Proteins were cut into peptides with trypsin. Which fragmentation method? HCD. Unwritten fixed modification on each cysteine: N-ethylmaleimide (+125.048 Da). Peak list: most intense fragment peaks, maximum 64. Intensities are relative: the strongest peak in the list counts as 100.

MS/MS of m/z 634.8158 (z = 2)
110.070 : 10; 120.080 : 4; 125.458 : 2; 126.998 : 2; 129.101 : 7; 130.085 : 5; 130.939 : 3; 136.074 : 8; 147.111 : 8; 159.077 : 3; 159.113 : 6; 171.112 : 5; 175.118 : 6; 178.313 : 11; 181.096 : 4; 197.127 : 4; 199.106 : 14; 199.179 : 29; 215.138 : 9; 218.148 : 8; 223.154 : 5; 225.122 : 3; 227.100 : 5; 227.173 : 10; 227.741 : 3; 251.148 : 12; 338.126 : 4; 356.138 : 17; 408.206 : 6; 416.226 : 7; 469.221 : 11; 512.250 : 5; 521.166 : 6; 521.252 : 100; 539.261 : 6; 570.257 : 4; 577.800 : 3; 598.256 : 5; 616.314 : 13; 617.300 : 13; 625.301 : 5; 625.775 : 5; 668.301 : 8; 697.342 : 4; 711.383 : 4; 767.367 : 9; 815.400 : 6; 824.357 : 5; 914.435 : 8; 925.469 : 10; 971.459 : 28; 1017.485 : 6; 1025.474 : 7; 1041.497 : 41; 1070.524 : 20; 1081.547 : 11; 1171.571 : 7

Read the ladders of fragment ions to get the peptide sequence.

A precursor at m/z 634.8158 with charge 2+ means a neutral mass of 1267.617 Da.

Series: y; read from: C-terminus; start: water plus a proton (19.018):
y1 175.118: +156.100 = R
y? 539.261: +364.143 = residues not identified by this step
y? 668.301: +129.040 = E
y? 767.367: +99.066 = V
y? 914.435: +147.068 = F
y? 971.459: +57.024 = G
y? 1070.524: +99.065 = V
y? 1171.571: +101.047 = T
From the end of the y ladder to the whole peptide (MH+): 97.05 = P

These steps get as far as PTVGFVE<gap 364.143>R, leaving the gaps open.

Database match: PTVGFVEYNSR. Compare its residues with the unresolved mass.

364.143 = YNS (calculated 364.138)
Whole peptide: calculated 1267.620 Da, measured 1267.617.

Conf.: secure
Ion assignments: 120.080 is immonium F, 136.074 is immonium Y, 171.112 is a2, 175.118 is y1, 181.096 is b2-H2O, 199.106 is b2, 521.252 is y4-H2O, 539.261 is y4, 668.301 is y5, 767.367 is y6, 914.435 is y7, 971.459 is y8, 1070.524 is y9, 1171.571 is y10